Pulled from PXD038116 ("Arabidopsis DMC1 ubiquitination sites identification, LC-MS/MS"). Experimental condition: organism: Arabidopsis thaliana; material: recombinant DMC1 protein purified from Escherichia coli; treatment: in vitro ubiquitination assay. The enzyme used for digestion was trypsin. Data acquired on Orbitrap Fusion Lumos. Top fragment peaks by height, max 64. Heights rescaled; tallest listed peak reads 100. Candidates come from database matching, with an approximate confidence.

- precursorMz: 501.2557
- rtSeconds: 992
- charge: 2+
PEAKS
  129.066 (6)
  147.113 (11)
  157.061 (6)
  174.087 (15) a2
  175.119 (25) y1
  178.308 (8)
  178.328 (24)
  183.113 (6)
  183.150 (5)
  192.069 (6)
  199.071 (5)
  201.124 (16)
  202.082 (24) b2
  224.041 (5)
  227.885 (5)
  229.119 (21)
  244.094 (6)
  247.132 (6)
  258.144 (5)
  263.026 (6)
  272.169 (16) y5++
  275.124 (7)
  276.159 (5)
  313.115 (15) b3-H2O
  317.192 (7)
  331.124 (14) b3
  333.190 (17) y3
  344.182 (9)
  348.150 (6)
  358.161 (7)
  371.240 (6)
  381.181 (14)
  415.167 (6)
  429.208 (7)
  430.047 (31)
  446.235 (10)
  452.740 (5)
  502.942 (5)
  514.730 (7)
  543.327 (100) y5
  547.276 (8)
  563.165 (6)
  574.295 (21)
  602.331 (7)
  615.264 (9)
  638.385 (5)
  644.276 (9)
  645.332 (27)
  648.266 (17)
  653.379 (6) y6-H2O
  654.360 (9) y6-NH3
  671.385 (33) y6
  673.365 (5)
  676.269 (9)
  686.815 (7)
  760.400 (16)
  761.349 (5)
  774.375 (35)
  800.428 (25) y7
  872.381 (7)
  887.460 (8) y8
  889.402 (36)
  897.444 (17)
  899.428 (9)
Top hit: NSEQPIGTR
How sure: 0.99
Not ruled out: none in contention
Elemental formula: C40H68N14O16 | Explained intensity: 37% | Bonds covered: 6 of 8 | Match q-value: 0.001